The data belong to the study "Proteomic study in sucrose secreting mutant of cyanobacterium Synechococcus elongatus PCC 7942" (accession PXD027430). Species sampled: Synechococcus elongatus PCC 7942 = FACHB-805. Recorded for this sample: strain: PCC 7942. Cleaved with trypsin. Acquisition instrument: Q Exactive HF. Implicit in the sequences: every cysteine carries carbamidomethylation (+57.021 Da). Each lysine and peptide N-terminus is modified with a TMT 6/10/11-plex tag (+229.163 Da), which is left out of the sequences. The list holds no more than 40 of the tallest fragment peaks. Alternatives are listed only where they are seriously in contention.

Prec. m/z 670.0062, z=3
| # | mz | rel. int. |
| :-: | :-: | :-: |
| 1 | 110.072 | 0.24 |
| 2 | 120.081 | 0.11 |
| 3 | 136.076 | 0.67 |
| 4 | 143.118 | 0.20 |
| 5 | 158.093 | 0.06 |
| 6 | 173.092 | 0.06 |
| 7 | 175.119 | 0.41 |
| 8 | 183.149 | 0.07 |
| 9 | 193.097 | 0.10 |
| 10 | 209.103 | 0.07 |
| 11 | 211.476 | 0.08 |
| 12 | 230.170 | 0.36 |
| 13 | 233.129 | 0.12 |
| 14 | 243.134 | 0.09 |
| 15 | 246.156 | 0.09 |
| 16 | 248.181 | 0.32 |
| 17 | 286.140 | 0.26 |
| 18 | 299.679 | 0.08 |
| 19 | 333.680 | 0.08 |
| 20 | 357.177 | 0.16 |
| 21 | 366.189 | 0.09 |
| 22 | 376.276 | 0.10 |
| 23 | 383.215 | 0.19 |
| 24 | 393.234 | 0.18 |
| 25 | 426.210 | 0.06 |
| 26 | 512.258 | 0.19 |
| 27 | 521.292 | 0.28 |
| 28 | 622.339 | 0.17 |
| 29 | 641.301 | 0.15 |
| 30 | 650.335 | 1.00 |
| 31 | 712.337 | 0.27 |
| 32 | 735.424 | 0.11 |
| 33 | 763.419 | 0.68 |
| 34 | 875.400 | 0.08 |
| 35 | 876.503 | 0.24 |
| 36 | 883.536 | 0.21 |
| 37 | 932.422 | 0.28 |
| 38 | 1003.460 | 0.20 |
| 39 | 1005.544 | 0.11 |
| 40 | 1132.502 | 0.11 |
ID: YQELLEAGYAEEHAR
ID confidence: almost certain, 99%
Modified residues: only the fixed ones
Chemical formula: C86[13C]4H135N22[15N]O29
Calculated monoisotopic mass: 2006.9901 Da
Precursor mass error: +3.3 ppm
Bond coverage: 14 of 14
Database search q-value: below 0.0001
Protein match: FAD-dependent thymidylate synthase (Synpcc7942_1044, Q31PE5)
Organism: Synechococcus elongatus
Precursor neutral mass: 2006.997 Da
Order not shown by the fragments: none
Labelled peaks: [(110.07, "H immonium"), (136.08, "Y immonium"), (158.09, "y1-NH3"), (175.12, "y1"), (209.10, "internal-HA"), (230.17, "cleaved tag"), (243.13, "internal-EL"), (246.16, "y2"), (366.19, "y3-NH3"), (383.22, "y3"), (393.23, "b1"), (512.26, "y4"), (521.29, "b2"), (622.34, "a3"), (641.30, "y5"), (650.34, "b3"), (712.34, "y6"), (735.42, "a4"), (763.42, "b4"), (875.40, "y7"), (876.50, "b5"), (932.42, "y8"), (1003.46, "y9"), (1005.54, "b6"), (1132.50, "y10")]